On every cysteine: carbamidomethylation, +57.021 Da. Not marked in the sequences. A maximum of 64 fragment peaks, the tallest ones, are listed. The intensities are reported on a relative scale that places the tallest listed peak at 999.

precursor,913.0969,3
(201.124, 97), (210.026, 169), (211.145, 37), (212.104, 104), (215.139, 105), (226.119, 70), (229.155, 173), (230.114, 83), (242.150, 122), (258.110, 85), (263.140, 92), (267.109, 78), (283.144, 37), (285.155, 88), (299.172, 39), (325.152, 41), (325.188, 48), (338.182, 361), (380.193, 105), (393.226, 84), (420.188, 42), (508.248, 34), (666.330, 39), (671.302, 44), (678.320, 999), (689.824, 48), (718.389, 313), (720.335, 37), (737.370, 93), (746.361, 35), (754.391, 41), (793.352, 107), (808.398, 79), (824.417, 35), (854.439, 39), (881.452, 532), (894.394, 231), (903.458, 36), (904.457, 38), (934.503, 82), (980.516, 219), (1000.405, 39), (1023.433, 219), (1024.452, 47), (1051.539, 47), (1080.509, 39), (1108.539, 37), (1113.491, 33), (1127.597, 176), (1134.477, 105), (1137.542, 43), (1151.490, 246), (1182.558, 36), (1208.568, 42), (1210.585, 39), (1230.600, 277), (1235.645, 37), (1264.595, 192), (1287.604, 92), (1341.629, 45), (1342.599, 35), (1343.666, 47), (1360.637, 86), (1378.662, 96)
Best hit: NLGMNCQQALQTLIQETDPGADYR with an M+1 precursor
Reliability: very likely, 90%
Protein match: Golgi apparatus protein 1 (GLG1, Q92896); Residues: 475-498
Identified fragments:
- 678.320: y6
- 338.182: y2
- 1151.490: y10
- 894.394: y8
- 1023.433: y9
- 1264.595: y11
- 793.352: y7
- 1134.477: y10-NH3
- 285.155: b3
- 1360.637: y12-NH3
- 226.119: int(PGA)
- 1000.405: b9-NH3
- 1342.599: b12-NH3
- 1113.491: b10-NH3

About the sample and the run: Taxon: Homo sapiens. Recorded for this sample: material: lung tissue; clinical group: lung adenocarcinoma tumor; method: nanoLC-MS/MS, Q Exactive Plus, data-dependent, label-free. Fragmentation | HCD.